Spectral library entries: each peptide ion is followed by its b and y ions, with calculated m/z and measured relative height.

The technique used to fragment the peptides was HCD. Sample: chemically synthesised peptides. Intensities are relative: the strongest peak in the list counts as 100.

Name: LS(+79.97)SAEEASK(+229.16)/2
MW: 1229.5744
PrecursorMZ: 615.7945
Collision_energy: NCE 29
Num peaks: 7
376.2757 51 y_1
463.3078 100 y_2
534.3448 98 y_3
663.3875 75 y_4
792.4301 35 y_5
863.4672 11 y_6
950.4992 10 y_7

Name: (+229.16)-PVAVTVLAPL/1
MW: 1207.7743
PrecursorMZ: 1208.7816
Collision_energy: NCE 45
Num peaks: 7
229.1547 4 y_2
327.2230 6 b_1
426.2914 81 b_2
497.3285 100 b_3
596.3969 44 b_4
697.4446 24 b_5
796.5130 2 b_6

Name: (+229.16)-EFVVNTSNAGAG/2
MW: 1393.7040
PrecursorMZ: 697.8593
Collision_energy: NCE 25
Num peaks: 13
147.0764 15 y_2
204.0979 15 y_3
275.1350 15 y_4
389.1779 7 y_5
476.2100 7 y_6
506.2812 7 b_2
605.3496 56 b_3
704.4180 100 b_4
818.4610 63 b_5
919.5087 30 b_6
1006.5406 44 b_7
1120.5836 26 b_8
1191.6207 19 b_9